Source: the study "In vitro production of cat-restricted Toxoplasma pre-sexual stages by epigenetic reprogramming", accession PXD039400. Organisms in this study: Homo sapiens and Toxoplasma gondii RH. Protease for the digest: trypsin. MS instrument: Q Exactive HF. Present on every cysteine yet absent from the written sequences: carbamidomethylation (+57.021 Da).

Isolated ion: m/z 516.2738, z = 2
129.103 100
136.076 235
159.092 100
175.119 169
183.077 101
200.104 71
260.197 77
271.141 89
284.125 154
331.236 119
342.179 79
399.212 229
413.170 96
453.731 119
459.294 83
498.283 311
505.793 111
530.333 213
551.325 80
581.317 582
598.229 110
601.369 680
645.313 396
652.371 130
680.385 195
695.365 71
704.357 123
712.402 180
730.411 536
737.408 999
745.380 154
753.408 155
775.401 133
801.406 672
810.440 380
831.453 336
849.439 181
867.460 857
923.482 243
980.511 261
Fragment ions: 129.103 [y_1-H2O], 183.077 [b_2-H2O], 260.197 [y_2], 271.141 [AAQ internal], 284.125 [b_3-H2O], 331.236 [y_3], 342.179 [AAQA internal], 413.170 [b_4-H2O], 459.294 [y_4], 530.333 [y_5], 601.369 [y_6], 712.402 [y_7-H2O], 730.411 [y_7], 831.453 [y_8]
Peptide call: [Acetyl]-SATEAAQALK
Chance of being right: 99%
PTMs: acetylation on the N-terminus
Elemental formula: C43H74N12O17
Theoretical neutral mass: 1030.5295 Da
Backbone bonds with an ion: 7 of 9
Protein's organism: Toxoplasma gondii